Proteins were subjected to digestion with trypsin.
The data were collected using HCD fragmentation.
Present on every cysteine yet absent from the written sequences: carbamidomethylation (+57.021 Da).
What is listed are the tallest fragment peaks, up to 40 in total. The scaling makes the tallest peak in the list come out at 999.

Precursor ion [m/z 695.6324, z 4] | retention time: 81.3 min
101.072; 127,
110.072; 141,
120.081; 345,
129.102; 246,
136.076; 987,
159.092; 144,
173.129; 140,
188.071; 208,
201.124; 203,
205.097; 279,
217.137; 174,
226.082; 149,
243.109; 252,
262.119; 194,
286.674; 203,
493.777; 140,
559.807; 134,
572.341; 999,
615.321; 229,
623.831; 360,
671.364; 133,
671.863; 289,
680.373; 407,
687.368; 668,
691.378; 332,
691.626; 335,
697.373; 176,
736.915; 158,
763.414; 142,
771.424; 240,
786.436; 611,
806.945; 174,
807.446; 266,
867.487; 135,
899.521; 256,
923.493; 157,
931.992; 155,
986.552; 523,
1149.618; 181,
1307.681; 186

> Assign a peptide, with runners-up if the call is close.
QNPKDIHTLAQLISAYSLVDPEKAK
Assignment confidence: 0.99
Competing matches: none

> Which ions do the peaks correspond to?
{"a1": 101.07, "H immonium": 110.07, "y1-H2O": 129.10, "Y immonium": 136.08, "y2-NH3": 201.12, "b2-NH3": 226.08, "b2": 243.11, "y5 2+": 286.67, "y9 2+": 493.78, "b10 2+": 559.81, "y5": 572.34, "b11-NH3 2+": 615.32, "b11 2+": 623.83, "b12-H2O 2+": 671.36, "b12-NH3 2+": 671.86, "b12 2+": 680.37, "y6": 687.37, "p-NH3 4+": 691.38, "p-NH3 4+ isotope": 691.63, "b13 2+": 736.92, "y21 3+": 771.42, "y7": 786.44, "b15-H2O 2+": 806.95, "b15-H2O 2+ isotope": 807.45, "y8": 899.52, "b17-H2O 2+": 931.99, "y9": 986.55, "y10": 1149.62, "y12": 1307.68}

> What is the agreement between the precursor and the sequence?
The error is +3.2 ppm relative to the theoretical m/z of 695.6302.

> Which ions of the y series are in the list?
y5, y6, y7, y8, y9, y10, y12 and y21.

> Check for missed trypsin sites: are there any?
Number missed: 2, directly after K4 and K23.

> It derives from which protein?
Signal recognition particle subunit SRP72 (SRP72, O76094), residues 476 to 500.